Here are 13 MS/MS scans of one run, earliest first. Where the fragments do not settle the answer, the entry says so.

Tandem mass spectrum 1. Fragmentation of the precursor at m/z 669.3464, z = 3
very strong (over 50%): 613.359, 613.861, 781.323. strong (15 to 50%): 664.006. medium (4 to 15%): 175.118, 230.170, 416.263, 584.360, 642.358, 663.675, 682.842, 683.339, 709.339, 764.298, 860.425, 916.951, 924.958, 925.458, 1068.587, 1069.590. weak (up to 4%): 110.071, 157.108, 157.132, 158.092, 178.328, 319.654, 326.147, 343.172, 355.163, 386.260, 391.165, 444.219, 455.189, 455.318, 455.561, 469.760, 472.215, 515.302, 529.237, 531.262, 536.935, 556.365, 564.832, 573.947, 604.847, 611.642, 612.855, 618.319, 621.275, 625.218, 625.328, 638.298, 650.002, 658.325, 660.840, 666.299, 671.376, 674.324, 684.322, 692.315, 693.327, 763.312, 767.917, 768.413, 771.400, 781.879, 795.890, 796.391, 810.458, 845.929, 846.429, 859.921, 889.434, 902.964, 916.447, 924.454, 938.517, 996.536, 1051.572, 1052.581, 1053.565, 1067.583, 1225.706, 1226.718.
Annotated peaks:
175.118: y1 +R
416.263: y3 +QL
642.358: y5 +PE
771.400: y6 +E
564.832: y7^2 +K(tmt)
1225.706: y8 +P
613.359: y8^2
767.917: y11^2 +GHD
925.458: y14^2 +GEE
343.172: b3 +RGE
472.215: b4 +E
529.237: b5 +G
666.299: b6 +H
781.323: b7 +D
391.165: b7^2
618.319: b9^2 +PK(tmt)
682.842: b10^2 +E
795.890: b12^2 +PE
859.921: b13^2 +Q
157.108: y1-18
158.092: y1-17
625.328: y5-17
604.847: y8-17^2
916.951: y14-17^2
326.147: b3-17
455.189: b4-17
763.312: b7-18
764.298: b7-17
674.324: b10-17^2
444.219: a4
638.298: a6
663.675: prec-17^3
355.163: int PEQ
455.318: int PK(tmt)
584.360: int PK(tmt)E
810.458: int PK(tmt)EPE
938.517: int PK(tmt)EPEQ
110.071: immonium H
230.170: intact tag
613.861: y8^2 isotope
683.339: b10^2 isotope
768.413: y11^2 isotope
1226.718: y8 isotope
What it could be: {"RGEEGHDPK(tmt)EPEQLR": "high"}

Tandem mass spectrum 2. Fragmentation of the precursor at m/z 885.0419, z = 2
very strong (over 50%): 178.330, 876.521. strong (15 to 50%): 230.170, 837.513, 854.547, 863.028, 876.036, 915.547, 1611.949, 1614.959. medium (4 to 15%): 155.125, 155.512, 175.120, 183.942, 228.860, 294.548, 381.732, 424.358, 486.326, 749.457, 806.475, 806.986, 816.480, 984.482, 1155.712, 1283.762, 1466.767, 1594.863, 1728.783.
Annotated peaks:
175.120: y1 +R
854.547: y5
1155.712: y8 +TTV
1283.762: y9 +Q
486.326: b2 +(tmt)-KQ
816.480: b5 +QTT
915.547: b6 +V
749.457: b9^2 +PQK(tmt)
837.513: y5-17
876.036: prec-18^2
876.521: prec-17^2
230.170: intact tag
What it could be: {"(tmt)-KQQTTVPQK(tmt)PR": "low", "K(tmt)QQTTVPQK(tmt)PR": "low"}
Positional isomers that this scan does not fully resolve.

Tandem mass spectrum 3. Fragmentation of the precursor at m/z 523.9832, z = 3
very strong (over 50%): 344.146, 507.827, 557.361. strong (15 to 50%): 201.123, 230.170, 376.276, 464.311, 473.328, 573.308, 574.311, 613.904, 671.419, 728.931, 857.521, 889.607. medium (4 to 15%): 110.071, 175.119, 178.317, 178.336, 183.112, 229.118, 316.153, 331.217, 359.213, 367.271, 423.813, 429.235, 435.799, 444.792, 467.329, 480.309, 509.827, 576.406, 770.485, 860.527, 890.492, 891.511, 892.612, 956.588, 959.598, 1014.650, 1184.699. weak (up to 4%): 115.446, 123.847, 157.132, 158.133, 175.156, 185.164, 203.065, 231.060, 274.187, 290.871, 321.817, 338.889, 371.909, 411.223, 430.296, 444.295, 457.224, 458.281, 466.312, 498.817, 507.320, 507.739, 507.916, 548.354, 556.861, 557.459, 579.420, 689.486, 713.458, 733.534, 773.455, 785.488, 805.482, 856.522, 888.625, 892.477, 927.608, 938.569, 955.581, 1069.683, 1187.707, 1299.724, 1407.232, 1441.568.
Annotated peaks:
376.276: y1 +K(tmt)
733.534: y2 +K(tmt)
367.271: y2^2
435.799: y3^2 +H
927.608: y4 +G
464.311: y4^2
1014.650: y5 +S
507.827: y5^2
557.361: y6^2 +V
613.904: y7^2 +I
671.419: y8^2 +D
728.931: y9^2 +D
229.118: b2 +ID
344.146: b3 +D
457.224: b4 +I
498.817: y5-18^2
548.354: y6-18^2
201.123: a2
316.153: a3
429.235: a4
203.065: int DD-28
231.060: int DD
110.071: immonium H
230.170: intact tag
What it could be: {"IDDIVSGHK(tmt)K(tmt)": "high"}

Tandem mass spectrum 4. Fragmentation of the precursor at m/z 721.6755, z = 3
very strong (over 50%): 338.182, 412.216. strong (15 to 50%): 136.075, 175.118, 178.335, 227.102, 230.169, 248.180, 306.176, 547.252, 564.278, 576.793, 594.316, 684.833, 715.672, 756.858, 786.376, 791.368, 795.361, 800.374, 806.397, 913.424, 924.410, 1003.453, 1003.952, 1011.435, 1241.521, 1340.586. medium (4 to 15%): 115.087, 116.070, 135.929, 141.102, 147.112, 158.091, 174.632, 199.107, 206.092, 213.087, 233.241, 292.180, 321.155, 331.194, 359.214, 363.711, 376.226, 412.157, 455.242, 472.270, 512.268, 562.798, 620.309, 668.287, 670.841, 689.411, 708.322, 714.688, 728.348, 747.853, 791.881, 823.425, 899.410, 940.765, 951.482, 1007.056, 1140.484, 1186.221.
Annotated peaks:
175.118: y1 +R
338.182: y2 +Y
564.278: y4 +PE
708.322: y6 +GS
795.361: y7 +S
924.410: y8 +E
1011.435: y9 +S
1140.484: y10 +E
1241.521: y11 +T
1340.586: y12 +V
455.242: b3 +(tmt)-D(-h2o)GA
306.176: b4^2 +R
823.425: b6 +PD
412.216: b6^2
512.268: b8^2 +VT
576.793: b9^2 +E
620.309: b10^2 +S
684.833: b11^2 +E
728.348: b12^2 +S
756.858: b13^2 +G
800.374: b14^2 +S
913.424: b16^2 +PE
158.091: y1-17
321.155: y2-17
547.252: y4-17
594.316: b4-17
806.397: b6-17
747.853: b13-18^2
791.368: b14-18^2
715.672: prec-18^3
199.107: int PE-28
213.087: int PD
227.102: int PE
136.075: immonium Y
230.169: intact tag
What it could be: {"(tmt)-D(-h2o)GARPDVTESESGSPEYR": "fairly high"}

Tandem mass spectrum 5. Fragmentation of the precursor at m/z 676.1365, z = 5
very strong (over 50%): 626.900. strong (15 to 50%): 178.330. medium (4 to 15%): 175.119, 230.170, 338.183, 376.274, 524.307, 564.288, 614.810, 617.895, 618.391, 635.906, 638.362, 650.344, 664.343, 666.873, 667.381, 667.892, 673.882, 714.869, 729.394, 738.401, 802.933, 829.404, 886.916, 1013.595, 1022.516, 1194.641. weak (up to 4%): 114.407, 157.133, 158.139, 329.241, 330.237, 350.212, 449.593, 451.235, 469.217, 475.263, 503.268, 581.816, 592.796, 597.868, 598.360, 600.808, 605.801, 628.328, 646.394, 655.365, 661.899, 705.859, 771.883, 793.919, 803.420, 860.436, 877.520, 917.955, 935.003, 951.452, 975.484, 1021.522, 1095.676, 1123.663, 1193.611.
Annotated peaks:
175.119: y1 +R
524.307: y6^2
581.816: y7^2 +D
638.362: y8^2 +L
673.882: y9^2 +A
449.593: y9^3
738.401: y10^2 +E
802.933: y11^2 +E
860.436: y12^2 +D
917.955: y13^2 +D
503.268: b3 +(tmt)-ASN(deam)
451.235: b7^2
564.288: b9^2 +PE
614.810: b10^2 +T
664.343: b11^2 +V
714.869: b12^2 +T
771.883: b13^2 +N
829.404: b14^2 +D
886.916: b15^2 +D
951.452: b16^2 +E
729.394: y10-18^2
793.919: y11-18^2
605.801: b10-18^2
705.859: b12-18^2
475.263: a3
230.170: intact tag
What it could be: {"(tmt)-ASN(deam)GNARPETVTNDDEEALDEETK(tmt)RR": "fairly high"}

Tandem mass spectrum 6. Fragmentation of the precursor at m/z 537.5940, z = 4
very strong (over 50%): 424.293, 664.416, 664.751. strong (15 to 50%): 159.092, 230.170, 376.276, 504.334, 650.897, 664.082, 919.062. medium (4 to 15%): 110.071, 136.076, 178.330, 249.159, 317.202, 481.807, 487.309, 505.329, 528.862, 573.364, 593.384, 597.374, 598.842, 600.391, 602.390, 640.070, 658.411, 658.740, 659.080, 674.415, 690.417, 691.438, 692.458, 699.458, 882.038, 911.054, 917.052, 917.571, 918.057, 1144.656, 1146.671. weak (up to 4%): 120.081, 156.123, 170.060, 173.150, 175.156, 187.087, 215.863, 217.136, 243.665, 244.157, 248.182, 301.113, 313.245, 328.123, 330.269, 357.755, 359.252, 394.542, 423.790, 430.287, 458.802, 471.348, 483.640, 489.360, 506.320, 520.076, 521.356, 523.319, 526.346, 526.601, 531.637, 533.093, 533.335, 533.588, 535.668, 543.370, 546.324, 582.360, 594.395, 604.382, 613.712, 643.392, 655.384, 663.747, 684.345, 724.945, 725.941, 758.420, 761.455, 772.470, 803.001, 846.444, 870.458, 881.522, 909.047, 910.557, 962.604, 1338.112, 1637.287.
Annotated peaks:
376.276: y1 +K(tmt)
424.293: y3^2 +NK(tmt)
962.604: y4 +N(deam)
481.807: y4^2
546.324: y5^2 +E
483.640: y6^3 +K(tmt)
803.001: y8^2 +GV
535.668: y8^3
573.364: y9^3 +L
317.202: b1 +(tmt)-S
430.287: b2 +L
543.370: b3 +L
600.391: b4 +G
699.458: b5 +V
528.862: b6^2 +K(tmt)
593.384: b7^2 +E
650.897: b8^2 +N(deam)
359.252: y1-17
533.093: prec-18^4
533.335: prec-17^4
230.170: intact tag
533.588: prec-17^4 isotope
What it could be: {"(tmt)-SLLGVK(tmt)EN(deam)NK(tmt)K(tmt)": "high"}

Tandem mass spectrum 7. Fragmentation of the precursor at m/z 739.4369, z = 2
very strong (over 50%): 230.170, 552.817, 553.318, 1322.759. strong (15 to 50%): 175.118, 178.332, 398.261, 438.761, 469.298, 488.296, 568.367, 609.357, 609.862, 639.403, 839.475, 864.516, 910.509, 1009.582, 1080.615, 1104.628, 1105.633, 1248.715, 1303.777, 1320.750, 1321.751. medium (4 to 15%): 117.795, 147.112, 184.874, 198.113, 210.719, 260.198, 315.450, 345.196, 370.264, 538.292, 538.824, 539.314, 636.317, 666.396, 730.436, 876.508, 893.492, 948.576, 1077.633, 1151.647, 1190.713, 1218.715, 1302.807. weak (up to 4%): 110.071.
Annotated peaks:
175.118: y1 +R
839.475: y9
910.509: y10 +A
1009.582: y11 +V
1080.615: y12 +A
1151.647: y13 +A
398.261: b2 +(tmt)-PA
469.298: b3 +A
568.367: b4 +V
639.403: b5 +A
864.516: b8 +PAG
893.492: y10-17
370.264: a2
730.436: prec-18^2
230.170: intact tag
What it could be: {"(tmt)-PAAVAPAGPASLAR": "high"}

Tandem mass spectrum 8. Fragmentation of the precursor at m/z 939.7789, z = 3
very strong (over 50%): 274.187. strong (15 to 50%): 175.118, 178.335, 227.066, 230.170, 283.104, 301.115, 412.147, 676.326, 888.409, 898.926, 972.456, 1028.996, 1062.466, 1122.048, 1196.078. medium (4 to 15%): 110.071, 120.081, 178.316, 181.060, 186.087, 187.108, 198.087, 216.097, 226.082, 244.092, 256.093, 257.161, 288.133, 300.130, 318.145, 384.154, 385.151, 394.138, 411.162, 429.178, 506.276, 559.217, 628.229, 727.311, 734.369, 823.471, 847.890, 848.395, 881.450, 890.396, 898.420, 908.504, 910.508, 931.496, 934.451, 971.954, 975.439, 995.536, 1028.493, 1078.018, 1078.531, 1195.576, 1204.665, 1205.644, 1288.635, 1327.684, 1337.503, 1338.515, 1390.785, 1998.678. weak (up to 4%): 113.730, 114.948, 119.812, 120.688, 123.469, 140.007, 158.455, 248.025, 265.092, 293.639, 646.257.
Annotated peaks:
175.118: y1 +R
274.187: y2 +V
676.326: y6
888.409: y8 +PD
975.439: y9 +S
1062.466: y10 +S
847.890: y13^2 +K(tmt)C(cam)D
898.420: y14^2 +T
971.954: y15^2 +F
1028.493: y16^2 +L
1078.018: y17^2 +V
244.092: b2 +QD
301.115: b3 +G
429.178: b4 +Q
257.161: y2-17
226.082: b2-18
227.066: b2-17
283.104: b3-18
411.162: b4-18
412.147: b4-17
559.217: b5-17
646.257: b6-17
216.097: a2
186.087: int GQ
187.108: int SV
734.369: int TK(tmt)C(cam)D
120.081: immonium F
230.170: intact tag
848.395: y13^2 isotope
898.926: y14^2 isotope
1028.996: y16^2 isotope
What it could be: {"QDGQFSVLFTK(tmt)C(cam)DSSPDSAEDVR": "high"}

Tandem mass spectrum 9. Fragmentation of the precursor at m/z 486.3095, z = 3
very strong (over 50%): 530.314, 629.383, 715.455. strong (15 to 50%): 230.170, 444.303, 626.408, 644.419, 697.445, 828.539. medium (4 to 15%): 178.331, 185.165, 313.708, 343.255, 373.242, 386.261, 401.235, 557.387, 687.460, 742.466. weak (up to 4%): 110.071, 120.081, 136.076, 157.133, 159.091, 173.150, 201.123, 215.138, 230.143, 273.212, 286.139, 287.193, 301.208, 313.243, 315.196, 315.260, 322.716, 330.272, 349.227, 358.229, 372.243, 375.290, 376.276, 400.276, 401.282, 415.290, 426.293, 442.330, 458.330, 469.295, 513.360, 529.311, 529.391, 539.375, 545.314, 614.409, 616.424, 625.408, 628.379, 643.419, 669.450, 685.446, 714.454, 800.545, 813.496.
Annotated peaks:
376.276: y1 +K(tmt)
530.314: y3 +D(-h2o)G
629.383: y4 +V
315.196: y4^2
742.466: y5 +L
813.496: y6 +A
343.255: b1 +(tmt)-L
444.303: b2 +T
557.387: b3 +L
644.419: b4 +S
715.455: b5 +A
828.539: b6 +L
415.290: y2-18
426.293: b2-18
539.375: b3-18
626.408: b4-18
697.445: b5-18
315.260: a1
529.391: a3
616.424: a4
687.460: a5
800.545: a6
201.123: int LS
215.138: int TL
230.170: intact tag
What it could be: {"(tmt)-LTLSALVD(-h2o)GK(tmt)": "fairly high"}

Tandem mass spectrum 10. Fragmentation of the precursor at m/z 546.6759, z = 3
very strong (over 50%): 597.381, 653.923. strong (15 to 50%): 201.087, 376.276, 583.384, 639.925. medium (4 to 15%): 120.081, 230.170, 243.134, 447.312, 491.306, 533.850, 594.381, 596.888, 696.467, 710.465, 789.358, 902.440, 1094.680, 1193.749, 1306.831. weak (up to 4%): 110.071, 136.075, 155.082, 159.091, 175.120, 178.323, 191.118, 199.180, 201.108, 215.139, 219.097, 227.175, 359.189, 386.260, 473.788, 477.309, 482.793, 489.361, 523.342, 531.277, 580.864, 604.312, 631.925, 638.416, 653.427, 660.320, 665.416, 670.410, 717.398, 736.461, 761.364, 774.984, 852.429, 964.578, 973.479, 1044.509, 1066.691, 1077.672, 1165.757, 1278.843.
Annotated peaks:
219.097: y2 +EA
386.260: b2 +(tmt)-GV
491.306: b8^2
1094.680: b9 +L
1193.749: b10 +V
597.381: b10^2
1306.831: b11 +L
653.923: b11^2
710.465: b12^2 +L
774.984: b13^2 +E
201.087: y2-18
638.416: b4-17
964.578: b8-17
482.793: b8-17^2
1077.672: b9-17
1066.691: a9
1165.757: a10
1278.843: a11
155.082: int PG
199.180: int LL-28
215.139: int LE-28
227.175: int LL
243.134: int LE
230.170: intact tag
What it could be: {"(tmt)-GVLRPGTALVLLEA": "high"}

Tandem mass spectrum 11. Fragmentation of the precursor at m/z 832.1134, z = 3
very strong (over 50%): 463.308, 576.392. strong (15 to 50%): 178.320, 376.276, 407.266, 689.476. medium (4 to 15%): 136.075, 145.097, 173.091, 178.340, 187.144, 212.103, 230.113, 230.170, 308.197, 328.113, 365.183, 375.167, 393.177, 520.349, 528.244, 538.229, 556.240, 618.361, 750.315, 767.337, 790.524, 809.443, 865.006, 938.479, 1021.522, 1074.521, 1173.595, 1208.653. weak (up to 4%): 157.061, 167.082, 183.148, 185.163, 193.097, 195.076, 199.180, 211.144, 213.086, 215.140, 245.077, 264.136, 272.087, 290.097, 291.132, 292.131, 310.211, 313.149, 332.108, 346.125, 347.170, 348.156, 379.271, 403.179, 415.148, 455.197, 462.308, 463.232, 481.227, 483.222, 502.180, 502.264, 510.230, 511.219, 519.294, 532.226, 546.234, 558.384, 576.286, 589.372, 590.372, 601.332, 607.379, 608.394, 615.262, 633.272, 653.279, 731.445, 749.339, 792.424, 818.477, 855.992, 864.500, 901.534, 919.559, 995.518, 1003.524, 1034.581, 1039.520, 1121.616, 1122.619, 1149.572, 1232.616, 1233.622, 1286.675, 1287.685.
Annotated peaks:
376.276: y1 +K(tmt)
463.308: y2 +S
576.392: y3 +I
689.476: y4 +L
790.524: y5 +T
919.559: y6 +E
1034.581: y7 +D
1121.616: y8 +S
1208.653: y9 +S
864.500: y14^2
173.091: b2 +TA
230.113: b3 +G
393.177: b4 +Y
556.240: b5 +Y
767.337: b7 +PN
1074.521: b10 +PPL
1173.595: b11 +V
1286.675: b12 +L
558.384: y3-18
855.992: y14-17^2
212.103: b3-18
375.167: b4-18
538.229: b5-18
750.315: b7-17
145.097: a2
365.183: a4
528.244: a5
183.148: int PL-28
187.144: int TL-28
211.144: int PL
215.140: int TL
245.077: int DE
272.087: int SSD-18
290.097: int SSD
292.131: int AGY
308.197: int PPL
310.211: int PLV
328.113: int DET-18
332.108: int SDE
346.125: int DET
403.179: int LSSD
407.266: int PPLV
519.294: int PNPPL
520.349: int PPLVL
607.379: int PPLVLS
618.361: int PNPPLV
136.075: immonium Y
230.170: intact tag
865.006: y14^2 isotope
1122.619: y8 isotope
1287.685: b12 isotope
What it could be: {"TAGYYPNPPLVLSSDETLISK(tmt)": "high"}

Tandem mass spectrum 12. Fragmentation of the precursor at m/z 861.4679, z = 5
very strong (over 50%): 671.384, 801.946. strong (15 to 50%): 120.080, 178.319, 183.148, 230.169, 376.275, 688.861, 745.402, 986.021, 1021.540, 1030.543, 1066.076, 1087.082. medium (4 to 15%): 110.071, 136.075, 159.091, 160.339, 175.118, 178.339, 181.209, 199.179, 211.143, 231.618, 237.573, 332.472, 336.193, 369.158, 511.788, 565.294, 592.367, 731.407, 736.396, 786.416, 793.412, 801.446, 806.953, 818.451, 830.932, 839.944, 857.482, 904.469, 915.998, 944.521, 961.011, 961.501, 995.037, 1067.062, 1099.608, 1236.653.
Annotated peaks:
175.118: y1 +R
671.384: y6
336.193: y6^2
786.416: y7 +D
1099.608: y10 +TLV
1236.653: y11 +H
839.944: y16^2
904.469: y17^2 +E
961.011: y18^2 +L
1066.076: y20^2 +PL
592.367: b3 +(tmt)-KSF
688.861: b10^2
745.402: b11^2 +L
801.946: b12^2 +L
915.998: b14^2 +PM
944.521: b15^2 +G
995.037: b16^2 +T
1030.543: b17^2 +A
1087.082: b18^2 +L
731.407: y14-18^2
830.932: y16-18^2
736.396: b11-18^2
986.021: b16-18^2
1021.540: b17-18^2
183.148: int LP-28
211.143: int LP
110.071: immonium H
120.080: immonium F
230.169: intact tag
What it could be: {"(tmt)-KSFFQAATEHLLPMGTALPLLEAQAATHTLVDPITGQR": "medium", "K(tmt)SFFQAATEHLLPMGTALPLLEAQAATHTLVDPITGQR": "very low"}
Positional isomers that this scan does not fully resolve.

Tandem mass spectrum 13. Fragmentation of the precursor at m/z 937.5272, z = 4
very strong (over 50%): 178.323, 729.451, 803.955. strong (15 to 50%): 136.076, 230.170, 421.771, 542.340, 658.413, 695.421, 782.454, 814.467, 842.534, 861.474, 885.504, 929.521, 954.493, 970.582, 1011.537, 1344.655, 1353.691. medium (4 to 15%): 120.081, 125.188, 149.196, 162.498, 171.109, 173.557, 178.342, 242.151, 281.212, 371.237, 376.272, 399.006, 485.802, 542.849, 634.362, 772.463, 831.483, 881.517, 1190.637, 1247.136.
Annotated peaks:
634.362: y3 +K(tmt)EE
803.955: y9^2
861.474: y10^2 +N(deam)
954.493: y12^2 +GE
658.413: b4
729.451: b5 +A
842.534: b6 +L
970.582: b7 +Q
120.081: immonium F
230.170: intact tag
What it could be: {"(tmt)-IFPAALQLVASGTVQLGEN(deam)GK(tmt)IC(cam)WVK(tmt)EE isolated at M+1": "fairly high"}

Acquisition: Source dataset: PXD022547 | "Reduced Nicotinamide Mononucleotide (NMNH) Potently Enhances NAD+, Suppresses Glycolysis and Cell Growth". Biological source: Homo sapiens. Sample details: material: cultured cells. The proteins had been digested by trypsin. Recorded with HCD fragmentation (instrument: Orbitrap Fusion Lumos).